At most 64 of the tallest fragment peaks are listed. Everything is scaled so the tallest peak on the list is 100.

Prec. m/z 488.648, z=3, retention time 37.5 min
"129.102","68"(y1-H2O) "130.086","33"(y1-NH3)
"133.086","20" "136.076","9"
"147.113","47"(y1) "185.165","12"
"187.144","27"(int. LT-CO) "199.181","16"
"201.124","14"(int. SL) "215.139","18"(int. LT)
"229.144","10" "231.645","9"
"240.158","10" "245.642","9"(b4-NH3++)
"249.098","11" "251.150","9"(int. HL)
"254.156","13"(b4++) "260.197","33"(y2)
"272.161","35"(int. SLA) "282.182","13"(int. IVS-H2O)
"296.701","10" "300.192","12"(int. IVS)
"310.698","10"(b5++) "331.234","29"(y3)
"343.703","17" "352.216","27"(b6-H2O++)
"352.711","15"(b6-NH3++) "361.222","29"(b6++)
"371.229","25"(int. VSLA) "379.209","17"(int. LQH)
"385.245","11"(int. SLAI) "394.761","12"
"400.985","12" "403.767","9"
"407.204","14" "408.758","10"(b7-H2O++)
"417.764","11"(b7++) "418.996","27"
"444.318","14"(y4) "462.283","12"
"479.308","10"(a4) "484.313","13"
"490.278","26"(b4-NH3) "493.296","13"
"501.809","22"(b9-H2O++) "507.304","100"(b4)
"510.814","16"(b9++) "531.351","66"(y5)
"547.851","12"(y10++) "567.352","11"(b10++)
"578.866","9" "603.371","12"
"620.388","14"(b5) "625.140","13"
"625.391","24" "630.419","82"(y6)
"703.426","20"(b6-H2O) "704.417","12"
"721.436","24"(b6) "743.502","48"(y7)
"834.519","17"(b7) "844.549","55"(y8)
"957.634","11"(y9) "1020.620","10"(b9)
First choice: KLQHLTIVSLAIK
Confidence: 99%
Modifications: none | Monoisotopic mass: 1462.9235 Da | Explained intensity: 78% | Bonds covered: 10 of 12 | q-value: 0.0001 | Protein: COP9 signalosome complex subunit 7 (CSN7, Q9V4S8) | Residues: 103-115 | Order not fixed by the main ion series: K1-Q3

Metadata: The sample material stems from Drosophila melanogaster. Ovaries lysed in SDS, acetone precipitated, urea denatured, reduced, alkylated, trypsin digested; biotinylated peptides enriched on streptavidin beads and eluted with acetonitrile/TFA; label-free LC-MS/MS on Orbitrap Eclipse. Conditions of this sample: material: ovary; genotype: transgenic Zucchini-TurboID; treatment: bait: Zucchini-TurboID; extract: streptavidin-enriched biotinylated peptides. The proteins underwent trypsin digestion. The peptide ions were fragmented by HCD; the mass spectrometer was Orbitrap Eclipse.